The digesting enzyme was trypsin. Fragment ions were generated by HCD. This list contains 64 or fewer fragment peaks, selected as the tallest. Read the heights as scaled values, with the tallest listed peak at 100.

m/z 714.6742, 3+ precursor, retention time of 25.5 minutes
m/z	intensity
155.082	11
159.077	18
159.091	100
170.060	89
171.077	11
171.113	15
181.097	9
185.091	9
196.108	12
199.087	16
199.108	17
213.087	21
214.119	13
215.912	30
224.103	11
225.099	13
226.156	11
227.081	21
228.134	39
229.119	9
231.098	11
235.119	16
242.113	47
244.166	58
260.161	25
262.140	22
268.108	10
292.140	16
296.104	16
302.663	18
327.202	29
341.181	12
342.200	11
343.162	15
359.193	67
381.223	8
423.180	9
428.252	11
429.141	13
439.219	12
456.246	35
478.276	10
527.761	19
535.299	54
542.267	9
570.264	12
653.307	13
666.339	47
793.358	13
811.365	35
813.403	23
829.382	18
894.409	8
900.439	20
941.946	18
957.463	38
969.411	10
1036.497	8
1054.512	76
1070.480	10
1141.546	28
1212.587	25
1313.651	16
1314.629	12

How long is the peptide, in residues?
21 amino acid residues.

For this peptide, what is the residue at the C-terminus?
Lysine, written K.

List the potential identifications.
ASTPTFSHTASPGSFMGPHPK
Assignment confidence: very strong

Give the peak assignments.
1054.512 y10; 244.166 y2; 535.299 y5; 666.339 y6; 242.113 b3-H2O; 957.463 y9; 811.365 b8-H2O; 1141.546 y11; 1212.587 y12; 813.403 y7; 900.439 y8; 527.761 y10++; 829.382 b8; 941.946 y18++; 159.077 b2; 292.140 internal GPH; 570.264 internal PTFSH; 226.156 y2-H2O; 478.276 y4; 1070.480 b11-H2O; 423.180 internal MGPH; 1036.497 y10-H2O; 381.223 y3

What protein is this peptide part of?
Galectin carbohydrate recognition domain (EmuJ_000226500, A0A087W1R9), residues 468 to 488.

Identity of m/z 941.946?
m/z 941.946 represents y18++, namely the last 18 residues (PTFSHTASPGSFMGPHPK), charge 2+.

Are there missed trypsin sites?
Missed cleavages: none.